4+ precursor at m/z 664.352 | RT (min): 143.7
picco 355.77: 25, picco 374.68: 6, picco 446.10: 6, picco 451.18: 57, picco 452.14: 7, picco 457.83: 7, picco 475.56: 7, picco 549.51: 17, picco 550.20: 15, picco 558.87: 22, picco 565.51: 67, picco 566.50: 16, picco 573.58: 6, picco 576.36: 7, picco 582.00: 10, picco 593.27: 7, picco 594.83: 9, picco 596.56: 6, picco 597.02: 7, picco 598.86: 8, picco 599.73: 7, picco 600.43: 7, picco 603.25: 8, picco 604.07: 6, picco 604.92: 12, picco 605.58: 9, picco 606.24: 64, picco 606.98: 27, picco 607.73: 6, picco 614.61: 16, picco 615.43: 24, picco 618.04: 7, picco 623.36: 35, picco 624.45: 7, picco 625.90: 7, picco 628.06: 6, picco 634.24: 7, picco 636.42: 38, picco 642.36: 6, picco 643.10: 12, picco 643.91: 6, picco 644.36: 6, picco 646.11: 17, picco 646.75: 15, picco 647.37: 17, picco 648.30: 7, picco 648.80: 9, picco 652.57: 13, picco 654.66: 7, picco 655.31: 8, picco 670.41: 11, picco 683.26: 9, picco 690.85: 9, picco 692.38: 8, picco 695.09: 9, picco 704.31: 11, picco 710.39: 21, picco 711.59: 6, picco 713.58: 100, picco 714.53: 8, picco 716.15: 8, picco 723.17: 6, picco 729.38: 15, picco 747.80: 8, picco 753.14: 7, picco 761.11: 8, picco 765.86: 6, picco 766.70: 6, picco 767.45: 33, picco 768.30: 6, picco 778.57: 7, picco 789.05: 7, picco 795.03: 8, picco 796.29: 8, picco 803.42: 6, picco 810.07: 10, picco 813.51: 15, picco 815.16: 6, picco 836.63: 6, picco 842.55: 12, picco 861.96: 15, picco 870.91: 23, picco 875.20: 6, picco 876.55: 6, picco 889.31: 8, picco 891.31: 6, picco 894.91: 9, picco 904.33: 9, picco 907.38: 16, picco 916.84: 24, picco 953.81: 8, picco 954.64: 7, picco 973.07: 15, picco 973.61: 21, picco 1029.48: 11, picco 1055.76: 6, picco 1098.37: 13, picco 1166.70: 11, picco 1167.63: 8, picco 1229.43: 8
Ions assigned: 451.18 (y1), 623.36 (y3), 710.39 (y4), 355.77 (y4^2+), 713.58 (y11^2+), 813.51 (y13^2+), 870.91 (y14^2+), 767.45 (b4), 1029.48 (b6), 973.07 (b15^2+), 692.38 (y4-18), 636.42 (b3-18), 452.14 (y1 M+1), 624.45 (y3 M+1), 711.59 (y4 M+1), 768.30 (b4 M+1)
Peptide matches:
- (tmtpro)-YDAIFDSLSPVDGFLSGDK(tmtpro) (confidence 99%)
Modified residues: a TMTpro tag on the N-terminus and a TMTpro tag on K19
Formula: C109[13C]14H186N22[15N]4O38
Monoisotopic mass: 2653.3772 Da
Intensity explained: 30%
Backbone bonds with an ion: 7 of 18
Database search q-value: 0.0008
Protein's organism: Mus musculus
Observed mass: 2653.379 Da

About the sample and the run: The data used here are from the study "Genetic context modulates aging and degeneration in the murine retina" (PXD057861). Sample species: Mus musculus. Sample details: material: retina; mixed conditions: nine mouse strains at 4, 12 and 18 months, both sexes, plus pooled carrier channel. Digestion: trypsin. These are CID spectra acquired on Orbitrap Eclipse. Expect fragment mass errors of up to 0.5 m/z.